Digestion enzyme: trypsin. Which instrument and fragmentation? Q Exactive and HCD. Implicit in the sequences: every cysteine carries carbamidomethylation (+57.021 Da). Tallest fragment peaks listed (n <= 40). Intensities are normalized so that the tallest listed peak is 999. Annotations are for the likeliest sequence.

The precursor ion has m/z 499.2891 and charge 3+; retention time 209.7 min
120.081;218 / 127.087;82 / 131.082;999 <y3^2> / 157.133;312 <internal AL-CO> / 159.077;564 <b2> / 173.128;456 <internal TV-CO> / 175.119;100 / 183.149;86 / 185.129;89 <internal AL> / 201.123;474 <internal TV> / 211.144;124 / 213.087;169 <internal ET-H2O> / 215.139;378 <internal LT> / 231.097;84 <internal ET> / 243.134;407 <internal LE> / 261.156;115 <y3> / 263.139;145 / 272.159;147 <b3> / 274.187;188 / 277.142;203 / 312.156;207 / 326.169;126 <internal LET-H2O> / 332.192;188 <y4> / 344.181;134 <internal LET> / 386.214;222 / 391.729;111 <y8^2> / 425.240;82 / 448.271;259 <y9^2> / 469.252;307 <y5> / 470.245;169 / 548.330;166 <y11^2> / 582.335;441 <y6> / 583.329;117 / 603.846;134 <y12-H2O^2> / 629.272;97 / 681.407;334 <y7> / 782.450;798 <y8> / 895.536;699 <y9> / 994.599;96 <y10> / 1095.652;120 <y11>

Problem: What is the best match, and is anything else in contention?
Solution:
- SALETVLTVLHAGGK (0.99)

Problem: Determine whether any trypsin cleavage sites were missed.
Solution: Missed sites: 0.

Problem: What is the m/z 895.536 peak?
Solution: The peak at m/z 895.536 belongs to y9, i.e. the last 9 residues (LTVLHAGGK), charge 1+.

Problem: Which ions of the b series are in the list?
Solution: b2 and b3.

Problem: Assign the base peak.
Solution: m/z 131.082 is assigned as y3^2, that is, the last 3 residues (GGK), charge 2+.